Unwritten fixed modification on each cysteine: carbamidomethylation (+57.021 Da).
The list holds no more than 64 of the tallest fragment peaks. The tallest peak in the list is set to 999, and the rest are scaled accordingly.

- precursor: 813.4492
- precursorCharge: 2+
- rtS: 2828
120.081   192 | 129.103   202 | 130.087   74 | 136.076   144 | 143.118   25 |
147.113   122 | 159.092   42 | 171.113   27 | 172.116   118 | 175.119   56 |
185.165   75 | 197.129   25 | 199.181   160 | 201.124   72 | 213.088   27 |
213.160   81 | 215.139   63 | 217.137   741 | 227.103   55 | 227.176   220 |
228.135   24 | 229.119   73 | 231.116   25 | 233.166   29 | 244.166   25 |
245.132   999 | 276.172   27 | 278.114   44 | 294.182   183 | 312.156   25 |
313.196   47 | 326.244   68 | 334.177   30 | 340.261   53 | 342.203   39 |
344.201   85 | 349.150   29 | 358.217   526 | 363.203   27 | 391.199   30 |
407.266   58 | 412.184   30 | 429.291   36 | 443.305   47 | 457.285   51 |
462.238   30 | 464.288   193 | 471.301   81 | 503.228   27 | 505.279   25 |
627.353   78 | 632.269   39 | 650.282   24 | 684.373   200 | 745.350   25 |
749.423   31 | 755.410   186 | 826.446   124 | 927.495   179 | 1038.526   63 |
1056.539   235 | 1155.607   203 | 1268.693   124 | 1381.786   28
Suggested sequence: MLILVETAAGYGLFK
Estimated probability: 0.99
PTMs: none; Error: -3.7 ppm; Intensity explained: 86%; Protein's organism: Plasmodium falciparum
Fragment annotation: 120.08 imm. F, 129.10 y1-H2O, 130.09 y1-NH3, 136.08 imm. Y, 143.12 internal GL-CO, 147.11 y1, 171.11 internal GL, 185.17 internal LV-CO, 199.18 internal LI-CO, 201.12 internal VE-CO, 213.16 internal LV, 217.14 a2, 227.18 internal LI, 229.12 internal VE, 245.13 b2, 276.17 y2-H2O, 278.11 internal GYG, 294.18 y2, 326.24 internal ILV, 334.18 internal YGL, 340.26 internal LIL, 342.20 internal LVE, 349.15 internal AGYG, 358.22 b3, 391.20 internal GYGL, 407.27 y3, 443.31 a4, 464.29 y4, 471.30 b4, 627.35 y5, 684.37 y6, 755.41 y7, 826.45 y8, 927.50 y9, 1038.53 y10-H2O, 1056.54 y10, 1155.61 y11, 1268.69 y12, 1381.79 y13

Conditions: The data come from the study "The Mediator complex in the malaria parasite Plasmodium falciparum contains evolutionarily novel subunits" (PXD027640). Material from Plasmodium falciparum 3D7 was analysed. The study asks whether Plasmodium falciparum has a Mediator complex. It identifies interaction partners of the conserved Mediator subunit PfMed31 by co-immunoprecipitation of HA-tagged PfMed31 from parasites, followed by mass spectrometry. Only one pull-down run is deposited. Recorded for this sample: strain: 3D7; genotype: PfMed31 HA-tagged; treatment: bait: PfMed31-HA. The proteins were cleaved with trypsin. Analysis was carried out on Q Exactive.